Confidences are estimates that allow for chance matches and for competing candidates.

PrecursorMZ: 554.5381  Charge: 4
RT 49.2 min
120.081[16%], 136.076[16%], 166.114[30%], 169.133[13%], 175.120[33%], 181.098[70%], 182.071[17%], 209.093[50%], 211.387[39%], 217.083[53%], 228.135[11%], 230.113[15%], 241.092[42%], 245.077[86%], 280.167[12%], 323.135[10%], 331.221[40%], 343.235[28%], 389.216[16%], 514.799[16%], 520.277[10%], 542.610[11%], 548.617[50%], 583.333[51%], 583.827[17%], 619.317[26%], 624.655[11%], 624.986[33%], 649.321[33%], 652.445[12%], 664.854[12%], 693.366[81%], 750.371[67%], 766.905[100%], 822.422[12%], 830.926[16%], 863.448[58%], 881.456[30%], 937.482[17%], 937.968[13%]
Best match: EPVQTQFGYHVIQLEDRR (confident)
PTMs: none
Chemical formula: C98H151N29O30
Calculated monoisotopic mass: 2214.1182 Da
From protein: Parvulin-like PPIase (BruAb1_1919, Q57AV6)
Protein positions: 244-261
Order not shown by the fragments: E1-Q4, V11-D16
Matched peaks: 120.081: imm F | 136.076: imm Y | 166.114: y2++ | 175.120: y1 | 209.093: b2-H2O | 217.083: ED-CO internal | 228.135: VQ internal | 230.113: QT internal | 245.077: ED internal | 331.221: y2 | 389.216: y9+++ | 514.799: y8++ | 583.333: y9++ | 664.854: y10++ | 693.366: y11++ | 766.905: y12++ | 822.422: y13-NH3++ | 830.926: y13++ | 881.456: y14++

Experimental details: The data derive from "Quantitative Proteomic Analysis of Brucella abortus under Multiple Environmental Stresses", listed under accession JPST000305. The sample under study is from Brucella abortus. Sample conditions: strain: 104-M; material: cells. The sample was digested using trypsin. Spectra from Q Exactive.